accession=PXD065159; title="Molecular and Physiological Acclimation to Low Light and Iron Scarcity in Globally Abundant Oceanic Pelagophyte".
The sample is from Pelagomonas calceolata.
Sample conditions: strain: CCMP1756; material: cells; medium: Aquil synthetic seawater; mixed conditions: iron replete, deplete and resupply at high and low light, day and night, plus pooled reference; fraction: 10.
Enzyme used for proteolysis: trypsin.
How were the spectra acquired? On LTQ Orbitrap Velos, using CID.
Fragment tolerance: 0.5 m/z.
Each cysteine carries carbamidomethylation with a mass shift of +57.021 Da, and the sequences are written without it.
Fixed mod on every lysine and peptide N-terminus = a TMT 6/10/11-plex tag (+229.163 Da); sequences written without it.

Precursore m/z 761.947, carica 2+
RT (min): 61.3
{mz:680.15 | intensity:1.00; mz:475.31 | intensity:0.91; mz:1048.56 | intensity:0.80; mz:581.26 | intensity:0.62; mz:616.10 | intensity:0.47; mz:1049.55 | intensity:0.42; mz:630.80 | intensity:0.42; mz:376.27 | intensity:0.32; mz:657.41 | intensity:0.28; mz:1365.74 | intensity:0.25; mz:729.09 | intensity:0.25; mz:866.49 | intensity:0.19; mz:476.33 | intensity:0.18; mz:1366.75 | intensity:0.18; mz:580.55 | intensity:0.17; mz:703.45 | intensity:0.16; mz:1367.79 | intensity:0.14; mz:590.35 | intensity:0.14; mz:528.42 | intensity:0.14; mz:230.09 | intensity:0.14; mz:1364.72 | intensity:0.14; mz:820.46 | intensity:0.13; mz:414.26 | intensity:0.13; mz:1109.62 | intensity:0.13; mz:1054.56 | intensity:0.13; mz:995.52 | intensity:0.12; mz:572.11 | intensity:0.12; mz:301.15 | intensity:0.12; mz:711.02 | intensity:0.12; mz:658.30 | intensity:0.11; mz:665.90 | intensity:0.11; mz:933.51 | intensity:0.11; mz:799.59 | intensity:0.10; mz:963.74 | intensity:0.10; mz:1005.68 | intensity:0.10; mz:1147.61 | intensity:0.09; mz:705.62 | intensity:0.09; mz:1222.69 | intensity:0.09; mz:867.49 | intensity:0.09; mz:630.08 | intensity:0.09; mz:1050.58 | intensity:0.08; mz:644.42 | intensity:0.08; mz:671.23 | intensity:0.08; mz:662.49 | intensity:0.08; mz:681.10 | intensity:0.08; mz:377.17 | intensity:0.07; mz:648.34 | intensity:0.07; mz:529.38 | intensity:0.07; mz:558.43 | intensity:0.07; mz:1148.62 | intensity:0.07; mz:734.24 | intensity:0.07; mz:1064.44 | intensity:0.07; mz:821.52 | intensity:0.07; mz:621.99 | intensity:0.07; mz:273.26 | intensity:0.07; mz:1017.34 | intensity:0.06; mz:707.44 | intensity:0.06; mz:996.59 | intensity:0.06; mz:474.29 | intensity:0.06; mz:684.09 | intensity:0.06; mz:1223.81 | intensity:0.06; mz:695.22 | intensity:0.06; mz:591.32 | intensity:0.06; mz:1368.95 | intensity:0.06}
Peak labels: y1 at 376.27 | y2 at 475.31 | y3 at 590.35 | y4 at 703.45 | y5 at 866.49 | y6 at 995.52 | y7 at 1109.62 | y8 at 1222.69 | b1 at 301.15 | b2 at 414.26 | b3 at 528.42 | b4 at 657.41 | b5 at 820.46 | b6 at 933.51 | b7 at 1048.56 | b8 at 1147.61 | a1 at 273.26 | y1 iso1 at 377.17 | y2 iso1 at 476.33 | y3 iso1 at 591.32 | b4 iso1 at 658.30 | b5 iso1 at 821.52 | y5 iso1 at 867.49 | y6 iso1 at 996.59 | b7 iso1 at 1049.55 | b8 iso1 at 1148.62 | y8 iso1 at 1223.81
Best candidate: ALNEYLDVK
How sure: 99%
Close rivals: none
PTMs: only the fixed ones
Formula: C64[13C]8H117N13[15N]2O20
Intensity explained: 46%
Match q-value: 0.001
Neutral mass: 1521.879 Da